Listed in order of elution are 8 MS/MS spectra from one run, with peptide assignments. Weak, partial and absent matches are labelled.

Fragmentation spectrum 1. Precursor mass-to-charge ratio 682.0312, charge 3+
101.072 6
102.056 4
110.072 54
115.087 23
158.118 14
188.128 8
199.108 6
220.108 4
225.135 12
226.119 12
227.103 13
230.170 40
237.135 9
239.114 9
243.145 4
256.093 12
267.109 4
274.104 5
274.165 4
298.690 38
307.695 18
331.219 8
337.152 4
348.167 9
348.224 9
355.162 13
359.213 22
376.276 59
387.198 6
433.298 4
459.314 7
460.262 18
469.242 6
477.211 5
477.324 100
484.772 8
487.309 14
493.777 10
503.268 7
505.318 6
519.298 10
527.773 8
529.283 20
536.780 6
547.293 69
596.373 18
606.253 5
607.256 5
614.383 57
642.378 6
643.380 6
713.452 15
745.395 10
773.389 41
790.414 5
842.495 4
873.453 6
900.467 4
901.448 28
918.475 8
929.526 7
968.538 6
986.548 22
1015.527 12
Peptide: [+229.1629]-ETSPEQ[+0.9840]RGSEVHTK[+229.1629]
Estimated confidence: 0.75
Could also be: [+229.1629]-ETSPEQRGSEVHTK[+229.1629] isolated at M+1 (0.15)
The 1 Da shift has two readings: isotope or deamidation.
Species: Mus musculus
Ion assignments, assuming the first:
y1	376.28
y2	477.32
y3	614.38
y3++	307.70
y4	713.45
y5	842.50
y6	929.53
y7	986.55
y7++	493.78
b1	359.21
b2	460.26
b3	547.29
b5	773.39
y2-H2O	459.31
y3-H2O	596.37
y3-H2O++	298.69
y4-H2O++	348.22
y7-H2O	968.54
y7-H2O++	484.77
b3-H2O	529.28
a1	331.22
a3	519.30
a5	745.40
internal-PE-CO	199.11
internal-PE	227.10
internal-VH	237.14
internal-HT	239.11
internal-GSE-H2O	256.09
internal-GSE	274.10
E immonium	102.06
H immonium	110.07
intact tag	230.17

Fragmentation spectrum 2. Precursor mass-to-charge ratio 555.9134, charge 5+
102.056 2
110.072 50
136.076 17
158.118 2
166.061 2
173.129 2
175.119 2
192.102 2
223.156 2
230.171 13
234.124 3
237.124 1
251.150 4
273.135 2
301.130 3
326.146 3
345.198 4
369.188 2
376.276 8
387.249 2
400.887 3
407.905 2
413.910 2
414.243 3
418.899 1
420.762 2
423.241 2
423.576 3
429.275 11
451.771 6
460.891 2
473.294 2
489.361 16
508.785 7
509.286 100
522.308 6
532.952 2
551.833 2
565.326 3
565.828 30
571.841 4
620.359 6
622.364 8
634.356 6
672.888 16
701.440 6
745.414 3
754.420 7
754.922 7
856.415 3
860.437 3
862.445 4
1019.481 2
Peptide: [+229.1629]-DAK[+229.1629]EN[+0.9840]LHYTTVADRPDIK[+229.1629] isolated at M+1
Estimated confidence: 0.90
Chemical formula: C114[13C]12H203N28[15N]3O38
Backbone bonds with an ion: 14 of 17
Stretches of unproven order: A2-K3, A12-D13, P15-D16
Ion assignments:
y1	376.28
y2	489.36
y4	701.44
y5++	429.28
y7++	522.31
y8++	571.84
y9++	622.36
y10++	672.89
y11++	754.42
b1	345.20
b3++	387.25
b4++	451.77
b5++	509.29
b6++	565.83
b7++	634.36
b7+++	423.24
y5-NH3++	420.76
y11-H2O++	745.41
internal-LH-CO	223.16
internal-LH	251.15
internal-HY-CO	273.14
internal-HY	301.13
internal-DRP	369.19
E immonium	102.06
H immonium	110.07
Y immonium	136.08
intact tag	230.17
b7+++ iso1	423.58
y11++ iso1	754.92

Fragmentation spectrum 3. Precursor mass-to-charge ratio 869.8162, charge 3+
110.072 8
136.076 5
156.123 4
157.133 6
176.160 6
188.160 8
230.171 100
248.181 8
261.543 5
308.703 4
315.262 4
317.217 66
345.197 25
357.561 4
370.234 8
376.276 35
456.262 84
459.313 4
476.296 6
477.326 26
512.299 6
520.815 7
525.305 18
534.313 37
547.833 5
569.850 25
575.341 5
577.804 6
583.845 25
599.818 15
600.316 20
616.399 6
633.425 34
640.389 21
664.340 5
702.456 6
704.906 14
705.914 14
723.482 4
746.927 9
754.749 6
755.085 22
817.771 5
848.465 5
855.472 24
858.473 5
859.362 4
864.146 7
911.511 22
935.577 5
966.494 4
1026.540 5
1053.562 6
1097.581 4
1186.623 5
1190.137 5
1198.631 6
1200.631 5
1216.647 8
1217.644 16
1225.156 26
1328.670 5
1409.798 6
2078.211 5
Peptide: [+229.1629]-DK[+229.1629]YTTVLETADYDRTK[+229.1629] isolated at M+1
Estimated confidence: 0.99
Chemical formula: C107[13C]12H191N24[15N]3O37
Backbone bonds with an ion: 12 of 15
Species: Mus musculus
Stretches of unproven order: Y3-T5, Y12-D13
Ion assignments:
y1	376.28
y2	477.33
y3	633.43
y3++	317.22
y5	911.51
y5++	456.26
y6	1026.54
y7	1097.58
y8	1198.63
y8++	599.82
y9++	664.34
y15+++	754.75
b1	345.20
b2	702.46
b5++	534.31
b6++	583.85
b7++	640.39
b8++	704.91
b11++	848.47
y2-H2O	459.31
y3-NH3	616.40
y3-NH3++	308.70
b5-H2O++	525.31
Y immonium	136.08
intact tag	230.17
y8++ iso1	600.32
y15+++ iso1	755.09

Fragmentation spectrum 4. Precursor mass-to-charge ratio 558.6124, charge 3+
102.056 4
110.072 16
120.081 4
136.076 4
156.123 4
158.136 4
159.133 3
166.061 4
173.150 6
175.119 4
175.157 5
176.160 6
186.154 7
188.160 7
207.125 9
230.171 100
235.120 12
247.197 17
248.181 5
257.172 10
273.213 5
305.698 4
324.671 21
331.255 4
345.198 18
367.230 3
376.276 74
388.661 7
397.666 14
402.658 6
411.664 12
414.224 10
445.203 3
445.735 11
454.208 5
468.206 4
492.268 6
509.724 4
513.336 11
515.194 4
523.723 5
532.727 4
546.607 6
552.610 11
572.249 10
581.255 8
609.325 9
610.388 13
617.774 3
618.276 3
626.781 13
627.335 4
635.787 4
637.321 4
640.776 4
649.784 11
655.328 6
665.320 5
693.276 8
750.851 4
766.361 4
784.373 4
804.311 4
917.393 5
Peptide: unassigned

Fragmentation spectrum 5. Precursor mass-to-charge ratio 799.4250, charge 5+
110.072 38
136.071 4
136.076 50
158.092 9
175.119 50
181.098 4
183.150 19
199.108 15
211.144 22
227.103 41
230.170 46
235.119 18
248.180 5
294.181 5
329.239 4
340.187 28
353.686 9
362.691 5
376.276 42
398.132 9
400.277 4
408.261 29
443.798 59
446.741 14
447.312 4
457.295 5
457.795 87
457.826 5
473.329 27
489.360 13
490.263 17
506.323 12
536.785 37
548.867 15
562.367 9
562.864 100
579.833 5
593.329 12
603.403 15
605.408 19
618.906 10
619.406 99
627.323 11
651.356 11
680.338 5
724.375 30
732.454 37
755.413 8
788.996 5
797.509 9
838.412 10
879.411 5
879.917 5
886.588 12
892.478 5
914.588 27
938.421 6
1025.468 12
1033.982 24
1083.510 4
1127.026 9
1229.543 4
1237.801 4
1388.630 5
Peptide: [+229.1629]-GK[+229.1629]NGVPLLPELYSVPPDRVDEEYQNPHTVDR isolated at M+1
Estimated confidence: 0.98
Chemical formula: C172[13C]8H281N45[15N]2O55
Backbone bonds with an ion: 16 of 30
Species: Mus musculus
Stretches of unproven order: G1-G4, P9-E10, P15-D17, R18-Q24, T28-D30
Ion assignments:
y1	175.12
y4	490.26
y5	627.32
y6	724.38
y6++	362.69
y7	838.41
y14++	879.41
y17++	1033.98
y18++	1083.51
y19++	1127.03
b4++	408.26
b5	914.59
b5++	457.80
b6++	506.32
b7++	562.86
b8	1237.80
b8++	619.41
b10++	732.45
b11++	789.00
y1-NH3	158.09
y6-H2O++	353.69
y17-NH3++	1025.47
b4-H2O	797.51
a5	886.59
internal-PL-CO	183.15
internal-PE-CO	199.11
internal-PL	211.14
internal-PE	227.10
internal-PH	235.12
internal-VPP	294.18
internal-LPE	340.19
internal-PPDRVD	680.34
H immonium	110.07
Y immonium	136.08
intact tag	230.17
y14++ iso1	879.92

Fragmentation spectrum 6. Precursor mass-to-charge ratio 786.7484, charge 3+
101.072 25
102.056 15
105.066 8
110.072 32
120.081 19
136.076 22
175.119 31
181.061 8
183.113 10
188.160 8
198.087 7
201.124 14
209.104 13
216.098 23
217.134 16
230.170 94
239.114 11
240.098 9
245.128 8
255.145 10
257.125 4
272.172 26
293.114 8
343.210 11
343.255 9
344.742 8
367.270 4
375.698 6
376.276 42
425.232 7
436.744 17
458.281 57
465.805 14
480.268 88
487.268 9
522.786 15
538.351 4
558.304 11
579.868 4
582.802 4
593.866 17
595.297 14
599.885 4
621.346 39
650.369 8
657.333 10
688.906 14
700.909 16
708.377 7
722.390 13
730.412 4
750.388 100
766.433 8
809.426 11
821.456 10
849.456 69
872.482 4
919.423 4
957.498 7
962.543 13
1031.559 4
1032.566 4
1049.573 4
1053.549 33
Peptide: [+229.1629]-K[+100.0160]YEVLSQQPFTLDHAPR
Estimated confidence: 0.90
Chemical formula: C104[13C]4H165N26[15N]O32
Precursor error: +0.6 ppm
Backbone bonds with an ion: 14 of 16
Species: Mus musculus
Stretches of unproven order: P9-F10
Ion assignments:
y1	175.12
y2	272.17
y3	343.21
y4	480.27
y5	595.30
y6	708.38
y7	809.43
y9	1053.55
b1	458.28
b2	621.35
b3	750.39
b3++	375.70
b4	849.46
b4++	425.23
b5	962.54
b6	1049.57
y2-NH3	255.15
b6-H2O	1031.56
a3	722.39
internal-LS-H2O	183.11
internal-SQ-H2O	198.09
internal-LS	201.12
internal-HA	209.10
internal-SQ	216.10
internal-PF-CO	217.13
internal-PF	245.13
internal-QQ	257.13
internal-YE	293.11
Q immonium	101.07
E immonium	102.06
H immonium	110.07
F immonium	120.08
Y immonium	136.08
intact tag	230.17
b6-H2O iso1	1032.57

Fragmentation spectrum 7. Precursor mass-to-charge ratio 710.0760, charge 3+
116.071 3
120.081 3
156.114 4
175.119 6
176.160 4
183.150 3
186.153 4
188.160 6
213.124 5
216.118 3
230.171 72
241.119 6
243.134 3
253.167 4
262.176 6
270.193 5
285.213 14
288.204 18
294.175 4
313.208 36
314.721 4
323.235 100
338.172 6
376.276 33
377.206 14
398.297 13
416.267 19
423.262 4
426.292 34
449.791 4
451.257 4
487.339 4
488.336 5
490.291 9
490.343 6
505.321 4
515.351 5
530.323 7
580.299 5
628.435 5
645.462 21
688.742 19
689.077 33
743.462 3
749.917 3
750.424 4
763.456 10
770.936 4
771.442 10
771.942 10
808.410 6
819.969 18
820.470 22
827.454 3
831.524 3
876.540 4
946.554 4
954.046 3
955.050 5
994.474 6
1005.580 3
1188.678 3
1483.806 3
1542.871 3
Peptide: [+229.1629]-M[+15.9949]LPPE[+14.0157]IELDADLRK[+229.1629]
Estimated confidence: 0.85
Chemical formula: C89[13C]8H164N20[15N]2O28S
Precursor error: +2.2 ppm
Backbone bonds with an ion: 10 of 13
Species: Mus musculus
Stretches of unproven order: P4-E5, A10-D11, L12-R13
Ion assignments:
y1	376.28
y3	645.46
y3++	323.24
y5	831.52
y5++	416.27
y6	946.55
y7++	530.32
y8	1188.68
y11++	771.44
y12++	819.97
b1	377.21
b2	490.29
b5	827.45
y2-NH3	515.35
y3-NH3	628.44
y3-NH3++	314.72
y4-NH3	743.46
b2-CH4SO	426.29
b5-CH4SO	763.46
b6-CH4SO	876.54
b7-CH4SO	1005.58
precursor-CH4SO+++	688.74
internal-PPE[+14.0157]	338.17
internal-LPPE[+14.0157]	451.26
internal-PPE[+14.0157]IE	580.30
intact tag	230.17
precursor-CH4SO+++ iso1	689.08
y11++ iso1	771.94
y12++ iso1	820.47

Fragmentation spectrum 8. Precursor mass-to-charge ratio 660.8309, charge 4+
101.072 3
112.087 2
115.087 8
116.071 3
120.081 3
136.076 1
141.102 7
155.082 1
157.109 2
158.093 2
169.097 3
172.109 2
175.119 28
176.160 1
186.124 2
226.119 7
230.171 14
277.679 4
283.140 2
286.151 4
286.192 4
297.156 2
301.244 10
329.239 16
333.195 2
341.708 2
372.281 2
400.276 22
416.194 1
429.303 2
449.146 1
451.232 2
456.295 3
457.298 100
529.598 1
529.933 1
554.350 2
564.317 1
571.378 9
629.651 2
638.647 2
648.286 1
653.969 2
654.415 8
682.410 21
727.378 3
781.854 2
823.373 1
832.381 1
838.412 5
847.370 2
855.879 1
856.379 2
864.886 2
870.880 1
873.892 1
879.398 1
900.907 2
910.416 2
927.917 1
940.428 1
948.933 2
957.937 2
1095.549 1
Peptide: [+229.1629]-VAGPQPAQTGAPQGSLGEYLFER with a calcium ion in place of two protons (+37.947 Da); the site is not settled
Estimated confidence: 0.40
Ion assignments:
y1	175.12
y3	451.23
y3++	226.12
y4	564.32
y5	727.38
b1	329.24
b2	400.28
b3	457.30
b4	554.35
b5	682.41
y1-H2O	157.11
y1-NH3	158.09
y2-H2O	286.15
a1	301.24
a2	372.28
a3	429.30
a5	654.42
internal-PA-CO	141.10
internal-GP	155.08
internal-PA	169.10
internal-GPQ	283.14
internal-QPA	297.16
Q immonium	101.07
R-NH3 immonium	112.09
F immonium	120.08
Y immonium	136.08
intact tag	230.17

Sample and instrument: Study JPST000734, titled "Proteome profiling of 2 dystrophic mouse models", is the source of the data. The sample was prepared from Mus musculus. Sample details: strain: C57BL/6 background; material: tibialis anterior muscle; health: mixed: healthy and Duchenne muscular dystrophy models; time: 80 weeks of age; multiplexed genotypes: wild type, mdx, mdx52 (3 mice each); fraction: IEF fraction 60. Cleaved with trypsin. Instrument: Q Exactive (fragmentation by HCD).